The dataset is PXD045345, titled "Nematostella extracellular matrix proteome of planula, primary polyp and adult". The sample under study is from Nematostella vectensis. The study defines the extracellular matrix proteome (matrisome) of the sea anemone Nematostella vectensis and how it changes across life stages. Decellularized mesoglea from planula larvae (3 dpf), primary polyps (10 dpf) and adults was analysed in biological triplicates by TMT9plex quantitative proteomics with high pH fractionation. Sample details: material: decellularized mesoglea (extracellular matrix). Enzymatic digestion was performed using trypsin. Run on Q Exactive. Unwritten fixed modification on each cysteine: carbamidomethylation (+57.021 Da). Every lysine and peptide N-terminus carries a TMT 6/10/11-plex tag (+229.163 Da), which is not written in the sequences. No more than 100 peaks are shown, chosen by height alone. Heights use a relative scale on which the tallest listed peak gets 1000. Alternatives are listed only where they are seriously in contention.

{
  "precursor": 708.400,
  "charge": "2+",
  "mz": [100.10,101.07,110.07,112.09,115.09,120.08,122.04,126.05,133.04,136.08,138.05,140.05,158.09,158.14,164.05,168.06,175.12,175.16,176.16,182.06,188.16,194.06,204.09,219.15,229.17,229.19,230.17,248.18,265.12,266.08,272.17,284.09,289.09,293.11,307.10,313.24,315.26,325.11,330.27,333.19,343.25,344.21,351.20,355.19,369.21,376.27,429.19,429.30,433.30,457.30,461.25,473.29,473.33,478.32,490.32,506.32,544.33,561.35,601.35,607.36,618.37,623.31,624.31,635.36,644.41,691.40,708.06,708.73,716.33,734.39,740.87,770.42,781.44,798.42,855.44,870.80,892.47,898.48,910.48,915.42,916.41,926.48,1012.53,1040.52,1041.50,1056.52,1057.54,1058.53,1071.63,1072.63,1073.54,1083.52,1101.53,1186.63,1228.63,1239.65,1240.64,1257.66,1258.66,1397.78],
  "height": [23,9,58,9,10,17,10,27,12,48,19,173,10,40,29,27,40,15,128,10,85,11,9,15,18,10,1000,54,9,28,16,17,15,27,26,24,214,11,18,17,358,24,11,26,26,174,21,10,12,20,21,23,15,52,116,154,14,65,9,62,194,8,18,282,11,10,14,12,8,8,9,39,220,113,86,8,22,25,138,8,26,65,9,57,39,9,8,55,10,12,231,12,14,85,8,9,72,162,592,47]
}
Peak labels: y1 +K (376.27), y2 +N (490.32), y3 +A (561.35), y4 +G (618.37), y5 +Y (781.44), y6 +E (910.48), y7 +Y (1073.54), b1 +L (343.25), b2 +Y (506.32), b3 +E (635.36), b4 +Y (798.42), b5 +G (855.44), b6 +A (926.48), b7 +N (1040.52), y2-NH3 (473.29), y3-NH3 (544.33), y4-NH3 (601.35), y6-H2O (892.47), y7-NH3 (1056.52), a1 (315.26), a2 (478.32), a3 (607.36), a4 (770.42), a6 (898.48), a7 (1012.53), int(YE-CO) (265.12), int(YE) (293.11), immonium Y (136.08), whole tag (230.17)
First choice: LYEYGANK
Est. probability: 0.99
Not ruled out: n/a
Modifications: only the fixed ones
Molecular formula: C60[13C]8H104N12[15N]2O18
Theoretical neutral mass: 1414.7862 Da
Intensity explained: 61%
Taxon: Nematostella vectensis
Neutral mass: 1414.785 Da
Order not shown by the fragments: none